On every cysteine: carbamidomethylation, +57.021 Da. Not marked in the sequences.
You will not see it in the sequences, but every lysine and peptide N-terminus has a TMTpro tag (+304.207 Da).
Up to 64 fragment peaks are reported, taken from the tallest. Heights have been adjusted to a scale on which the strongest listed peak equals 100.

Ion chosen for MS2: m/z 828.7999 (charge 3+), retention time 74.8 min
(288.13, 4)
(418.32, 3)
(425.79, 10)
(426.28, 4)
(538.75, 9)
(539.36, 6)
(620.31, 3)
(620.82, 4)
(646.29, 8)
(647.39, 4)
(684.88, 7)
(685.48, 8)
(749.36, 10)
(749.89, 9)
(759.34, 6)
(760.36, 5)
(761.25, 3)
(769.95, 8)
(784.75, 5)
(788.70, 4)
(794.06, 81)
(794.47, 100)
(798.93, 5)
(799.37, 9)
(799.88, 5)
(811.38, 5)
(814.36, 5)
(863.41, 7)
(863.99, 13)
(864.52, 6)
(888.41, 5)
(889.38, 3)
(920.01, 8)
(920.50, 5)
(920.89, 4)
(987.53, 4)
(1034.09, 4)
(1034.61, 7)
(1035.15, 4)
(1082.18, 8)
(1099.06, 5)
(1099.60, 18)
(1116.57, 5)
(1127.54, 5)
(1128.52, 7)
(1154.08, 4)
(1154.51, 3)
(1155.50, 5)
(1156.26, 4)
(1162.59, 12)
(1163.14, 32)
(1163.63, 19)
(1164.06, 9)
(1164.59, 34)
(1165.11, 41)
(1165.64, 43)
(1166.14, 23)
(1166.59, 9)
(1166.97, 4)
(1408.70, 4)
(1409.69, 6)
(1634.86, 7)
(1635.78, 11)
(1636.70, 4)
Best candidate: LKPEYEEVELGTAEIR - confident, 99%
Mods: only the fixed ones; Calculated monoisotopic mass: 2483.3769 Da; Bonds covered: 9 of 15; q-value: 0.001; Source protein: Translation initiation factor IF-2 (infB, A0A291QGN2); Protein's organism: Streptomyces formicae; Peptide ends: one end was not made by the enzyme; Stretches of unproven order: P3-E4, Y5-E6, G11-E14, I15-R16
Explained peaks:
ion	m/z
y2	288.13
b1	418.32
b2++	425.79
b4++	538.75
y6	646.29
y6 13C	647.39
b6++	684.88
b7++	749.36
y7	759.34
b8++	799.37
b9++	863.41
y8	888.41
y8 13C	889.38
b10++	920.01
y9	987.53
y15++	1034.09
b14++	1099.06
y10	1116.57
y12	1408.70
y14	1634.86

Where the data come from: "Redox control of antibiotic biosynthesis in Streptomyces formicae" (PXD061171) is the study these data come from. The sample was prepared from Streptomyces formicae. Sample conditions: material: whole-cell biomass; medium: SFM agar; time: 5 days growth. Digest: trypsin. Note that the data were acquired on Orbitrap Eclipse with CID fragmentation. Fragment m/z values are accurate only to about 0.5.